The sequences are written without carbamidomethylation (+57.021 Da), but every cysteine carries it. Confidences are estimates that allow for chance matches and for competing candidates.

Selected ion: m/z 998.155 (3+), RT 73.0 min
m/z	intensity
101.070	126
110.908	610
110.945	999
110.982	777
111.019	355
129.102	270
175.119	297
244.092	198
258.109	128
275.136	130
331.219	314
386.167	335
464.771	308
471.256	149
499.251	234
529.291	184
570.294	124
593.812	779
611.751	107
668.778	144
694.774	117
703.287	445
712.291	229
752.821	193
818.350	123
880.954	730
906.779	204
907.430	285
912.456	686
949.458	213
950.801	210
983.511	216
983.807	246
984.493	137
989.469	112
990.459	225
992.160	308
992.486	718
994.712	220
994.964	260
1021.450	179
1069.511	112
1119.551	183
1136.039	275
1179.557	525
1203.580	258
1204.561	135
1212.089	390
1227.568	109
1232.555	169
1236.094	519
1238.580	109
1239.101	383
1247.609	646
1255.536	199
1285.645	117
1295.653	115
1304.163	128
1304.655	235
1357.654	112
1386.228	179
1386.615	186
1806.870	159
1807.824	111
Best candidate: AADQIAGQTFNDVGRFDEEGVVNVERR (probable, 90%)
Modifications: none
Formula: C126H198N40O45
Calculated monoisotopic mass: 2991.4435 Da
Share of listed intensity explained: 43%
Backbone bonds with an ion: 12 of 26
Residues whose order the peaks leave open: G7-Q8, T9-D12, V13-D17, G20-E25
Assigned peaks: 593.812 = y10^2, 880.954 = y15^2, 992.486 = precursor-17^3, 912.456 = y24^3, 1247.609 = y22^2, 1212.089 = y21^2, 1239.101 = y22-17^2, 386.167 = b4, 331.219 = y2, 464.771 = y8^2, 992.160 = precursor-18^3, 175.119 = y1, 1203.580 = y21-17^2, 499.251 = b5, 950.801 = y25^3, 529.291 = y9^2, 1119.551 = y19^2, 1232.555 = b12, 471.256 = a5, 1204.561 = a12, 258.109 = b3, 101.070 = Imm-Q, 570.294 = b6

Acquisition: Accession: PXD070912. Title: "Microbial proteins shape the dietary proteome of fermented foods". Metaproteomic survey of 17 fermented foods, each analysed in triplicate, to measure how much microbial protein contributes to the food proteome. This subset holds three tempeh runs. Conditions of this sample: material: tempeh; extract: SDS lysate, S-Trap tryptic peptides. Proteins were cut into peptides with trypsin. Mass spectrometer: Orbitrap Exploris 480. Fragmentation method: HCD.